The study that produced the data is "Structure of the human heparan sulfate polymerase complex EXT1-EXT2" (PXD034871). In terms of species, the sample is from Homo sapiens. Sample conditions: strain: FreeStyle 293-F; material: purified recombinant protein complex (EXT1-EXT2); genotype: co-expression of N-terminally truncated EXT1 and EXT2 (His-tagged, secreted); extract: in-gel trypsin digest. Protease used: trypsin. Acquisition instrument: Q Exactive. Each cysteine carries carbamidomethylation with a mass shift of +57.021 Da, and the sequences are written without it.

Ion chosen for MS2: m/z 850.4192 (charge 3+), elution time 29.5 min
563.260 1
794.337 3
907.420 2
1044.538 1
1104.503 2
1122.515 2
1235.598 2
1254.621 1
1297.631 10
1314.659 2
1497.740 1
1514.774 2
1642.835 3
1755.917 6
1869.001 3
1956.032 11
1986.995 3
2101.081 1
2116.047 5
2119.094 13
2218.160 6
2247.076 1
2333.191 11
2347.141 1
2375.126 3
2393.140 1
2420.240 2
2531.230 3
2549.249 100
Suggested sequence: M(ox)S(-h2o)DVYSILQSIPQRQIEEMQR
Estimated probability: 0.70
Other contenders: M(ox)SD(-h2o)VYSILQSIPQRQIEEMQR (confidence 0.15); other (confidence 0.15)
Too few site-determining ions to place the modification firmly.
Protein: Exostosin-2 (EXT2, Q93063)
Neutral mass: 2548.236 Da
Labelled peaks (top candidate):
563.26  y4
1314.66  y10
1514.77  y12 +SI
1642.84  y13 +Q
1755.92  y14 +L
1869.00  y15 +I
1956.03  y16 +S
2119.09  y17 +Y
2218.16  y18 +V
2333.19  y19 +D
794.34  b7
907.42  b8 +L
1122.52  b10 +QS
1235.60  b11 +I
1987.00  b17
2116.05  b18 +E
2247.08  b19 +M
2375.13  b20 +Q
1297.63  y10-NH3
1497.74  y12-NH3
2101.08  y17-H2O
1104.50  b10-H2O
2347.14  a20
2549.25  precursor